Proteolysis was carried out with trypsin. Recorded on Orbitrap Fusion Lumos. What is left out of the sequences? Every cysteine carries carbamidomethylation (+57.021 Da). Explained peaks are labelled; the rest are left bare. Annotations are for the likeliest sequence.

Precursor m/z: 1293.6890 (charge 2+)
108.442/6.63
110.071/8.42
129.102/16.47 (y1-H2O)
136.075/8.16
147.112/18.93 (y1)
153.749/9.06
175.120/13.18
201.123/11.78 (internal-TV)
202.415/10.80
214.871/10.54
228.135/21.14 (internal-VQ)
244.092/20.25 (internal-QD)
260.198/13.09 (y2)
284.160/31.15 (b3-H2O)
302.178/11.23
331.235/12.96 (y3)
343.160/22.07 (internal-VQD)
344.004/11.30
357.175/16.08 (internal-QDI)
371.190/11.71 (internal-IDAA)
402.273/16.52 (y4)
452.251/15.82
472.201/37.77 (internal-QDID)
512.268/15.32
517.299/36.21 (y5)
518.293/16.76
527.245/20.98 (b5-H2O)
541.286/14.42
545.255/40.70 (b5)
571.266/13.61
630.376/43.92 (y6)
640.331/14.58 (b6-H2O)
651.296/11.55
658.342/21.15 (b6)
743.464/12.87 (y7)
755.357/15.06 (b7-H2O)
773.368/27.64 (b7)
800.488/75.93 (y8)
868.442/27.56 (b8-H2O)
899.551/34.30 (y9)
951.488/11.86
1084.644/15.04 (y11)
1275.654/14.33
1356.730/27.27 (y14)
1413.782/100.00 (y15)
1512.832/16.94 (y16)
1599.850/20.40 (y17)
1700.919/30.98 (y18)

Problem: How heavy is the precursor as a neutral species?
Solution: 2585.363 Da, calculated as (m/z − 1.00728) × 2.

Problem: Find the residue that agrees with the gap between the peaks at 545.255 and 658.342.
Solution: The two peaks differ by 113.087; this matches leucine or isoleucine (L/I), residue mass 113.084.

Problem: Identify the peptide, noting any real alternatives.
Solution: TTVQDIDITSVGGSQNAVGIIDAALK [near certain]

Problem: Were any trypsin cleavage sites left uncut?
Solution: No missed sites.

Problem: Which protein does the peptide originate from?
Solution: Flagellin A (flaA, P0C6C3), residues 276 to 301.

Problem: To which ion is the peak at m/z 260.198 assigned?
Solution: The peak at m/z 260.198 is assigned to y2, which represents the last 2 residues (LK), charge 1+.

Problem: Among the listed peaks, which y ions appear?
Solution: y1, y2, y3, y4, y5, y6, y7, y8, y9, y11, y14, y15, y16, y17 and y18.